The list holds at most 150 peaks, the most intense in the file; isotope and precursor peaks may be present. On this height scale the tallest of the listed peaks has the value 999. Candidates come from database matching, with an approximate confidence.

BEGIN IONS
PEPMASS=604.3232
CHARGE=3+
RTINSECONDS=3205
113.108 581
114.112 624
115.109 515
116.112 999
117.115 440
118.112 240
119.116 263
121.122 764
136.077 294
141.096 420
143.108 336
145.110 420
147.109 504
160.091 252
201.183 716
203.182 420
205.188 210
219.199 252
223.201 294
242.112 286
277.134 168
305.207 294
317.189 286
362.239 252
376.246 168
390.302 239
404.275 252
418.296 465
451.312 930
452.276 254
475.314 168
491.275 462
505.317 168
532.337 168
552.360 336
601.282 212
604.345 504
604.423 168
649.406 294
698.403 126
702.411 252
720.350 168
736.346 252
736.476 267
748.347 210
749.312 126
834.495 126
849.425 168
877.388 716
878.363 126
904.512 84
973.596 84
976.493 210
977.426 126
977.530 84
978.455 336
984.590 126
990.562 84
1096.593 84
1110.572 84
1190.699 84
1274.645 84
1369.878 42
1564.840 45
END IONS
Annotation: 116.112 [tag reporter]; 451.312 [y1]; 121.122 [tag reporter]; 877.388 [b4]; 114.112 [tag reporter]; 113.108 [tag reporter]; 115.109 [tag reporter]; 117.115 [tag reporter]; 552.360 [y2]; 305.207 [cleaved tag]; 649.406 [y3]; 119.116 [tag reporter]; 452.276 [b1]; 118.112 [tag reporter]; 601.282 [b2]; 748.347 [b3]; 720.350 [a3]
What it could be:
1. (itraq8)-FC(mmts)FEVVSPTK(itraq8) - highly likely
Monoisotopic mass: 1809.9619 Da
Matched intensity: 42%
Cleavages seen: 7 of 9
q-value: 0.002
Species: Homo sapiens
Precursor neutral mass: 1809.948 Da

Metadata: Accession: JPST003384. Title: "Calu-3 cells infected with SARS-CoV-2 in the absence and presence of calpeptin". Material from Homo sapiens was analysed. Experimental condition: strain: Calu-3; material: cells. The protein sample was treated with trypsin for digestion. Data acquired on TripleTOF 5600.